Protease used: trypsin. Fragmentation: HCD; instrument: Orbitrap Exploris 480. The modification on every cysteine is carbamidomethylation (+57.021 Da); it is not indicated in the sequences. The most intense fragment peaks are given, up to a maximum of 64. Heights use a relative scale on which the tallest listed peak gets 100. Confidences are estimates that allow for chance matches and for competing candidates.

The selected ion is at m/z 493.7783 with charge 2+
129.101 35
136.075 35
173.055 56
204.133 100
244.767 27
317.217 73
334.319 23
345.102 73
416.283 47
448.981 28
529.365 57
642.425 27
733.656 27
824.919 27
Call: DGGDILVLGK (99%)
Mods: none
Monoisotopic mass: 985.5444 Da
Error: -2.4 ppm
Explained intensity: 69%
Backbone bonds with an ion: 6 of 9
Precursor neutral mass: 985.542 Da
Order taken from the database: D1-G2, G3-D4, G9-K10
Peaks accounted for: y1-H2O = 129.10; b2 = 173.06; y2 = 204.13; y3 = 317.22; b4 = 345.10; y4 = 416.28; y5 = 529.37